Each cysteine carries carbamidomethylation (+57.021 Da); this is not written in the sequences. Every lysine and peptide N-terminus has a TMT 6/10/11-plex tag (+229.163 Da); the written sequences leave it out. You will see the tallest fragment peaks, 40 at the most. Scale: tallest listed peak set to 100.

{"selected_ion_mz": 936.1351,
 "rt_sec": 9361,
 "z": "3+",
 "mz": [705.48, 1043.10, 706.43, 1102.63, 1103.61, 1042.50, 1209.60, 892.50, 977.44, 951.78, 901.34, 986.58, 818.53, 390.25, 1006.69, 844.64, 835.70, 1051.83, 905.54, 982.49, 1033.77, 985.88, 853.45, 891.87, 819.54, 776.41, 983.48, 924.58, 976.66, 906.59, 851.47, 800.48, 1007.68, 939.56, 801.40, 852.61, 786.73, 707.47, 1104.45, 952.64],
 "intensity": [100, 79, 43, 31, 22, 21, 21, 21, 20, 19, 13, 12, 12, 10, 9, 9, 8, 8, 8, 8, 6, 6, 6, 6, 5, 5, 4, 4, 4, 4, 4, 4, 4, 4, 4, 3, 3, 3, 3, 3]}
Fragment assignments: 390.25 y3, 705.48 y6, 818.53 y7, 905.54 y8, 1006.69 y9, 776.41 b5, 939.56 b6, 1102.63 b7, 844.64 b13(2+), 901.34 b14(2+), 951.78 b15(2+), 1051.83 b17(2+), 800.48 y7-18, 835.70 b13-18(2+), 1042.50 b17-18(2+), 706.43 y6 iso1, 819.54 y7 iso1, 906.59 y8 iso1, 1007.68 y9 iso1, 1103.61 b7 iso1
Peptide matches:
  PSYAQYYPASDQSLTSIPAFSQR: 0.90
PTMs: only the fixed ones
Chemical formula: C124[13C]4H189N30[15N]O40
Precursor error: +0.8 ppm
Share of listed intensity explained: 61%
Bonds covered: 9 of 22
Protein: Helicase ARIP4 (RAD54L2, Q9Y4B4)
Residues: 985-1007
Protein's organism: Homo sapiens
Precursor neutral mass: 2805.383 Da

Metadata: Taxon: Homo sapiens. Urea lysis, reduction/alkylation, methanol/chloroform precipitation, LysC/trypsin digestion, TMT 11-plex labelling, high-pH reversed-phase fractionation into 24 pooled fractions; nanoLC 190 min gradient on Orbitrap Fusion Lumos. Sample conditions: run type: fraction series; strain: Jurkat; material: cells; health: T-cell acute lymphoblastic leukemia cell line; time: 4 hours; tmt channels: vehicle (DMSO) x3, ALV1 1 µM, ALV2 1 µM; fraction: 23. The peptides result from digestion with trypsin. The spectra come from Orbitrap Fusion Lumos, and fragmentation was by CID. Fragment m/z values are accurate only to about 0.5.